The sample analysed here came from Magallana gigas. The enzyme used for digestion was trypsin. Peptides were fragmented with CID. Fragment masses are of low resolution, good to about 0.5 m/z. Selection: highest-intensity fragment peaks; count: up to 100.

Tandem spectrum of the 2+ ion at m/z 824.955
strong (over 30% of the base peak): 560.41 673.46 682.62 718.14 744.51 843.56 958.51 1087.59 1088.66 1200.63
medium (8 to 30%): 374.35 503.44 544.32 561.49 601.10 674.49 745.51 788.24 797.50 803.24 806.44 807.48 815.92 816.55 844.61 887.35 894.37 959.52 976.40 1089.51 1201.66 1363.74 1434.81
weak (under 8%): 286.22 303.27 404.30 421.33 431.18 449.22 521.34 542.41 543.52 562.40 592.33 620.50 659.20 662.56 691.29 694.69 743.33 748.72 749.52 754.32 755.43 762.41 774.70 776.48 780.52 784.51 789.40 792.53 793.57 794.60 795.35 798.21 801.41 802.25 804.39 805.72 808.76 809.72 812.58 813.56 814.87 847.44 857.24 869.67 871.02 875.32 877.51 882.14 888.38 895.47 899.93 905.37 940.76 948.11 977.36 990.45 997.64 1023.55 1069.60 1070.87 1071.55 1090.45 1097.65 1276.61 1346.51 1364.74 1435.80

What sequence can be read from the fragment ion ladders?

Precursor (2+) at m/z 824.955: neutral mass 1647.895 Da.

y series, C-terminal end first, starting from the mass of water plus a proton (19.018):
y2 303.27: +284.25 = a mass that would fit F + H, or H + M(+15.99), or K/Q + R
y3 374.35: +71.08 = A
y4 503.44: +129.09 = E
y5 560.41: +56.97 = G
y6 673.46: +113.05 = L/I
y7 744.51: +71.05 = A
y8 843.56: +99.05 = V
y9 958.51: +114.95 = D
y10 1087.59: +129.08 = E
y11 1200.63: +113.04 = L/I
y12 1363.74: +163.11 = Y
y13 1434.81: +71.07 = A
The whole peptide (MH+) lies 214.09 above the last y ion, matching a mass that would fit D + V, or L/I + T

With a proton (1.007) as the starting point, the b ladder from the N-terminus reads:
b 449.22: +448.21 = a stretch of undetermined residues
b 562.40: +113.18 = L/I
b 806.44: +244.04 = a mass that would fit D + E, or F + P, or L/I + M, or M(+15.99) + P

So far the sequence reads [214.09 Da]AYLEDVALGEA[284.25 Da], with masses in place of the unread parts. Each L may be isoleucine.

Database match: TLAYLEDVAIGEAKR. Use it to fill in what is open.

214.09: TL, 214.132 by calculation
284.25: KR, 284.196 by calculation
Whole peptide: calculated 1647.883 Da, measured 1647.895.

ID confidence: almost certain, 99%
Fragment assignments: 303.27 y2 +KR; 374.35 y3 +A; 503.44 y4 +E; 560.41 y5 +G; 673.46 y6 +I; 744.51 y7 +A; 843.56 y8 +V; 958.51 y9 +D; 1087.59 y10 +E; 1200.63 y11 +L; 601.10 y11++; 1363.74 y12 +Y; 682.62 y12++; 1434.81 y13 +A; 718.14 y13++; 449.22 b4; 562.40 b5 +L; 806.44 b7 +ED; 542.41 y5-H2O; 1069.60 y10-H2O; 431.18 b4-H2O; 544.32 b5-H2O; 1071.55 b10-H2O; 421.33 a4; 877.51 a8; 815.92 precursor-H2O++; 561.49 y5 isotope; 674.49 y6 isotope; 745.51 y7 isotope; 844.61 y8 isotope; 959.52 y9 isotope; 1088.66 y10 isotope; 1201.66 y11 isotope; 1364.74 y12 isotope; 1435.80 y13 isotope